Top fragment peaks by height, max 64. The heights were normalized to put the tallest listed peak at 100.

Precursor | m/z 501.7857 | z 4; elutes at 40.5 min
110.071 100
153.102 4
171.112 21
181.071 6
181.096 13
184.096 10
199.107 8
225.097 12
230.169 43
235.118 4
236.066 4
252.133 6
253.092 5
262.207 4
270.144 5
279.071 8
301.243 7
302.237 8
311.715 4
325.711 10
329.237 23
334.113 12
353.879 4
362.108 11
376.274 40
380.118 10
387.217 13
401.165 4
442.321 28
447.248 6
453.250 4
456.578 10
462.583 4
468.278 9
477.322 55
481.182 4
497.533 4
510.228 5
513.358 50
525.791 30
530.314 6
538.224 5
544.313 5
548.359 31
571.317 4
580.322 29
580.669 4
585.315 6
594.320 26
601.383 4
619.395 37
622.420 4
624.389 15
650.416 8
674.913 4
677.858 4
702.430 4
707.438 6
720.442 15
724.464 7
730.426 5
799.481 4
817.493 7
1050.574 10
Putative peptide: [TMT6plex]-VIAHGK[Succinyl]DHPTAATK[TMT6plex]
Match probability: 90%
Alternatives: none
Modifications: a TMT 6/10/11-plex tag on the N-terminus, succinylation on K6 and a TMT 6/10/11-plex tag on K14
Formula: C83[13C]8H148N22[15N]2O26
Calculated mass: 2003.1206 Da
Bond coverage: 13 of 13
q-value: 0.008
Precursor neutral mass: 2003.114 Da
Explained peaks: 376.274: y1, 477.322: y2, 548.359: y3, 619.395: y4, 720.442: y5, 817.493: y6, 677.858: y10^2, 329.237: b1, 442.321: b2, 513.358: b3, 650.416: b4, 325.711: b4^2, 707.438: b5, 468.278: b6^2, 1050.574: b7, 525.791: b7^2, 594.320: b8^2, 462.583: b10^3, 601.383: y4-H2O, 702.430: y5-H2O, 799.481: y6-H2O, 585.315: b8-H2O^2, 301.243: a1, 622.420: a4, 497.533: p-NH3^4, 171.112: PT-CO internal, 181.096: PT-H2O internal, 199.107: PT internal, 225.097: DH-CO internal, 235.118: HP internal, 252.133: PTA-H2O internal, 253.092: DH internal, 270.144: PTA internal, 401.165: GK[Succinyl]D internal, 538.224: HGK[Succinyl]D internal, 110.071: H immonium, 230.169: whole tag

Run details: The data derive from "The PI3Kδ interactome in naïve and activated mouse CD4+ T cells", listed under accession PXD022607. Organism: Mus musculus. Sample details: material: CD4+ T cell blasts; extract: streptavidin affinity purification; mixed: p110δ-AviTag vs control pull-down, unstimulated vs TCR-stimulated. Digestion was done with trypsin. These are HCD spectra acquired on Q Exactive Plus.